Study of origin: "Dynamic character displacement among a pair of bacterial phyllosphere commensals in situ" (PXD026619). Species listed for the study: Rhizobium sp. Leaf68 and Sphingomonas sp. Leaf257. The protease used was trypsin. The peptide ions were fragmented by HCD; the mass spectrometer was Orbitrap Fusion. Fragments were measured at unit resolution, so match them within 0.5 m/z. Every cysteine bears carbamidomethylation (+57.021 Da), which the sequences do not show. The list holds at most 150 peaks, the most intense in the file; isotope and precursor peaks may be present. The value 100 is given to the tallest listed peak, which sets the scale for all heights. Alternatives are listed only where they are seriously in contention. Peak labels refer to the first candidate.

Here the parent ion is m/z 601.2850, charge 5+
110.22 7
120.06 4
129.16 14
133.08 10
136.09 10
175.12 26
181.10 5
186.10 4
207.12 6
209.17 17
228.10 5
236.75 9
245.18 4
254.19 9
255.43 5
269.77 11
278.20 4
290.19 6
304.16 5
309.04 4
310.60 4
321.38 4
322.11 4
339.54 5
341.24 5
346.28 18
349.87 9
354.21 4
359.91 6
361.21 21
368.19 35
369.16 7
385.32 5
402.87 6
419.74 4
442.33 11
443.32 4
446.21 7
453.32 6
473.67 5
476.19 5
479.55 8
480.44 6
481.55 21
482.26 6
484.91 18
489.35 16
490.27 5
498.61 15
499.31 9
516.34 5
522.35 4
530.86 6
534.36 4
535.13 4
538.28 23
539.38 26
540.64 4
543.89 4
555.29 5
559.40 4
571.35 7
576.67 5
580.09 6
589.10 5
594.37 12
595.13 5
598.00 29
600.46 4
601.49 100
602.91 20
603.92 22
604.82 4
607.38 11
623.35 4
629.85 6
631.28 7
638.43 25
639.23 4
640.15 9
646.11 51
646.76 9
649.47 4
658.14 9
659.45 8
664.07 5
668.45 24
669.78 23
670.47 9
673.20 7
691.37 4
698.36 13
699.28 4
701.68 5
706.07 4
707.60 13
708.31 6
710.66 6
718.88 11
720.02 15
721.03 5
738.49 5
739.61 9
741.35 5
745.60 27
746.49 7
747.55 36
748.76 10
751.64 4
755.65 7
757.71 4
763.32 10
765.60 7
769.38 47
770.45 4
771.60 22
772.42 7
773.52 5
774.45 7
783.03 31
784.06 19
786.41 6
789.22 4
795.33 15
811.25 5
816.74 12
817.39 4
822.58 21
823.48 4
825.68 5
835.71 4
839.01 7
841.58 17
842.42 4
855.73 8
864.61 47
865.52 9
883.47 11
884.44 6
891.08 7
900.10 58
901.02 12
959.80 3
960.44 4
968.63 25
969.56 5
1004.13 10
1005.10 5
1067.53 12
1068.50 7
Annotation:
y1: 175.12
y2: 290.19
y3: 361.21
y4: 489.35
y4^2: 245.18
y6: 691.37
y6^2: 346.28
y9^2: 539.38
y10^2: 603.92
y11^2: 668.45
y13^2: 747.55
y14^2: 783.03
y15^2: 864.61
y16^2: 900.10
y17^2: 968.63
y17^3: 646.11
y18^2: 1004.13
y18^3: 669.78
y20^3: 745.60
y22^3: 822.58
b2: 254.19
b3: 368.19
b5: 538.28
b5^2: 269.77
b6: 698.36
b6^2: 349.87
b7: 769.38
b7^2: 385.32
b8: 883.47
b8^2: 442.33
b10: 1067.53
b10^2: 534.36
b12^2: 638.43
b13^2: 720.02
b14^2: 755.65
b21^3: 771.60
a1: 129.16
a4: 453.32
parent-18^5: 598.00
immonium H: 110.22
immonium Y: 136.09
b3 iso1: 369.16
y4 iso1: 490.27
b6 iso1: 699.28
b7 iso1: 770.45
b8 iso1: 884.44
b10 iso1: 1068.50
Rank 1: RPNLGCANLAHAYAGTEEDRDAMKADR [99%]
Modifications: only the fixed ones; Elemental formula: C122H196N42O43S2; Error: +0.1 ppm; Share of listed intensity explained: 51%; Bond coverage: 20 of 26; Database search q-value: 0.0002; Protein: Phosphogluconate dehydratase (edd, A0A7Y7UPC5); Precursor neutral mass: 3001.389 Da